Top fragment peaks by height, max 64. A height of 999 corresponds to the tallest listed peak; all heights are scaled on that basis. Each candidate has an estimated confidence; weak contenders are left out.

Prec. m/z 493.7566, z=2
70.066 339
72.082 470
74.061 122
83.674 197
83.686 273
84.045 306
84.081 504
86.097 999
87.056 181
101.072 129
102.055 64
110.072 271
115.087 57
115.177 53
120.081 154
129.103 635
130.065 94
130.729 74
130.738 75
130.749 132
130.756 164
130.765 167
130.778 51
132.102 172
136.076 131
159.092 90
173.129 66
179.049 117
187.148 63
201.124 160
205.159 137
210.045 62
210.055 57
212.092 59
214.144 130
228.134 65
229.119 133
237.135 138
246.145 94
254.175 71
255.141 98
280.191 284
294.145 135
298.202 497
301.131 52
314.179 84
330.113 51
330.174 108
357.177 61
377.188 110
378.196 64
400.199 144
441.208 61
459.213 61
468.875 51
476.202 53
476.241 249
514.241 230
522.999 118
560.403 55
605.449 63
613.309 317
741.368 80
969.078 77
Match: VHYGGVQNL
Probability correct: 99%
Modifications: none
Formula: C44H67N13O13
Calculated mass: 985.4981 Da
Precursor error: +0.5 ppm
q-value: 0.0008
Protein: Plasma membrane calcium-transporting ATPase 4 (ATP2B4, P23634)
Organism: Homo sapiens
Measured neutral mass: 985.499 Da
Order not shown by the fragments: V1-H2
Identified fragments:
72.082 immonium V
84.045 immonium Q-NH3
86.097 immonium L/I
87.056 immonium N
101.072 immonium Q
110.072 immonium H
132.102 y1
136.076 immonium Y
228.134 y2-H2O
229.119 y2-NH3
237.135 b2
246.145 y2
357.177 y3-NH3
400.199 b3
514.241 b5
613.309 b6
741.368 b7

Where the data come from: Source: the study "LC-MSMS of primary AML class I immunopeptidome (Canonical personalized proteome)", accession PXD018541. The analysed material came from Homo sapiens. Experimental condition: material: leukemic blasts; clinical group: acute myeloid leukemia; extract: MHC class I peptides. The experiment did not involve protease digestion of the sample. Instrument used: Q Exactive HF.